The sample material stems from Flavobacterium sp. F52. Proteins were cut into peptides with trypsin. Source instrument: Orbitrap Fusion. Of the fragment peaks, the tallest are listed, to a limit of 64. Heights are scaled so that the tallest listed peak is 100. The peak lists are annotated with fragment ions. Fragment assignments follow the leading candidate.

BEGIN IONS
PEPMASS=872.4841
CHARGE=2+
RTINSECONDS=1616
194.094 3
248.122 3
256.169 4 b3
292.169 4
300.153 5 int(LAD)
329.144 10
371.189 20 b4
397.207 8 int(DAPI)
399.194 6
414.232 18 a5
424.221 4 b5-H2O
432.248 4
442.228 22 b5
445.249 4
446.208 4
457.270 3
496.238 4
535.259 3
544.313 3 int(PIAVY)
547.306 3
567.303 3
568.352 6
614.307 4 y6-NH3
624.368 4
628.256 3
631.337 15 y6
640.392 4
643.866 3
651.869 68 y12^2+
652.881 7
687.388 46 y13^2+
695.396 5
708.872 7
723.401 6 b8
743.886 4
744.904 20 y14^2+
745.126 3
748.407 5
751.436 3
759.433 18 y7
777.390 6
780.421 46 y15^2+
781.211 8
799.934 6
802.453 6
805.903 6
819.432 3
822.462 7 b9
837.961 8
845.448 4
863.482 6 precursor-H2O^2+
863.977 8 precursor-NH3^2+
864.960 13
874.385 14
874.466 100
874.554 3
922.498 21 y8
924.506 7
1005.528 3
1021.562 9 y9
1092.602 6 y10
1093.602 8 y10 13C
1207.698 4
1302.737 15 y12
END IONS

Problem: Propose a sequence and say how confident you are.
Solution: ALADAPIAVYKGEAVQK (99%)

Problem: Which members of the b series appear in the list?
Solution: b3, b4, b5, b8 and b9.

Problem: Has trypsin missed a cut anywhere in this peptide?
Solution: The chain stayed uncut after K11, which makes 1.

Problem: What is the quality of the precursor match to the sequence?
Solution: Theory gives m/z 872.4856; the error is then -1.7 ppm.